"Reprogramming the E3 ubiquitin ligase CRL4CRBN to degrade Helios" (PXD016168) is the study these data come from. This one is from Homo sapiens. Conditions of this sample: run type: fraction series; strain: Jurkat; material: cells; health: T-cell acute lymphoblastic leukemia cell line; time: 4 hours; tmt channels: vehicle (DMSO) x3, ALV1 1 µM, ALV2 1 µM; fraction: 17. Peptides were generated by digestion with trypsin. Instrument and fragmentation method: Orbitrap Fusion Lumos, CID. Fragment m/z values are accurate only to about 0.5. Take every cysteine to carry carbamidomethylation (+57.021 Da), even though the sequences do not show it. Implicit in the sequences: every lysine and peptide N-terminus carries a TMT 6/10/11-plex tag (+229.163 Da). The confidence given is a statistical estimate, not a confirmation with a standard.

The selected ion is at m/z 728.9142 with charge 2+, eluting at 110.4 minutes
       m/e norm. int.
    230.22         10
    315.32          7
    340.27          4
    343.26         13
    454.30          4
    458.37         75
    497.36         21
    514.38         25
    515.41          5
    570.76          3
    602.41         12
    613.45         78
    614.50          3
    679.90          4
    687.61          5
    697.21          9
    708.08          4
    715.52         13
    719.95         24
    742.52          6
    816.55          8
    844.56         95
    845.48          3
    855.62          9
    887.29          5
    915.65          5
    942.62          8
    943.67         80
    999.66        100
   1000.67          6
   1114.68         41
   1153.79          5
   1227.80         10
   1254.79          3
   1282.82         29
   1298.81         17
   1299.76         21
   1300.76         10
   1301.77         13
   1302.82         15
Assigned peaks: 514.38: y4; 613.45: y5; 742.52: y6; 855.62: y7; 942.62: y8; 999.66: y9; 1114.68: y10; 343.26: b1; 458.37: b2; 515.41: b3; 602.41: b4; 715.52: b5; 844.56: b6; 943.67: b7; 1153.79: b9; 1282.82: b10; 315.32: a1; 687.61: a5; 816.55: a6; 915.65: a7; 1254.79: a10; 497.36: b3-H2O or y4-NH3; 719.95: precursor-H2O²⁺; 614.50: y5 M+1; 845.48: b6 M+1; 1000.67: y9 M+1
Matches:
* IDGSLEVPLER: 0.99
Modifications: only the fixed ones
Elemental formula: C61[13C]4H110N15[15N]O21
Calculated monoisotopic mass: 1455.8136 Da
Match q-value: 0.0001
Protein's organism: Homo sapiens
Precursor neutral mass: 1455.814 Da